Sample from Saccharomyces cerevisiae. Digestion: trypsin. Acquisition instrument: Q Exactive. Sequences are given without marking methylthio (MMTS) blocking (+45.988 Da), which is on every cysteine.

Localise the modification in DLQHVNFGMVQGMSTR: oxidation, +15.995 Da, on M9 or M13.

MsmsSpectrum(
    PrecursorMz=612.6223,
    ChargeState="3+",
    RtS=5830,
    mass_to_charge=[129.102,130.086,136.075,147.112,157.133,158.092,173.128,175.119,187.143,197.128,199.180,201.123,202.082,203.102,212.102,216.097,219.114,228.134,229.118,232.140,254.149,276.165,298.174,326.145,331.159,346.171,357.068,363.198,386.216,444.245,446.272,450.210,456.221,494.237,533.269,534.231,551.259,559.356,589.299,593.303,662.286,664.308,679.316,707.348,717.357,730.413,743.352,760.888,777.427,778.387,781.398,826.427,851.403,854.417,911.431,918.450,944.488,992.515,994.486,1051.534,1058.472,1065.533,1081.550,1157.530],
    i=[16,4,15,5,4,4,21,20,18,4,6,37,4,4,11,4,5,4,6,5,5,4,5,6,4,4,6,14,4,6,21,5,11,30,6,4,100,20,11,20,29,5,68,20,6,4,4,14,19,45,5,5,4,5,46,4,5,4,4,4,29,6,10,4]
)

For y5 at 551.259, y6 at 679.316 and y7 at 778.387, M9 gives a match and placement on M13 gives none. M9 is the site: DLQHVNFGM[Oxidation]VQGMSTR.

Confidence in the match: 99%
Peak assignments: 158.09: y1-NH3, 175.12: y1, 201.12: a2, 228.13: internal-VQ, 229.12: b2, 276.17: y2, 331.16: y6-H2O++, 346.17: y3-NH3, 363.20: y3, 456.22: b8++, 494.24: b4, 534.23: y5-NH3, 551.26: y5, 593.30: b5, 662.29: y6-NH3, 679.32: y6, 707.35: b6, 778.39: y7, 854.42: b7, 911.43: b8, 918.45: y9-CH4SO, 1058.47: b9, 1157.53: b10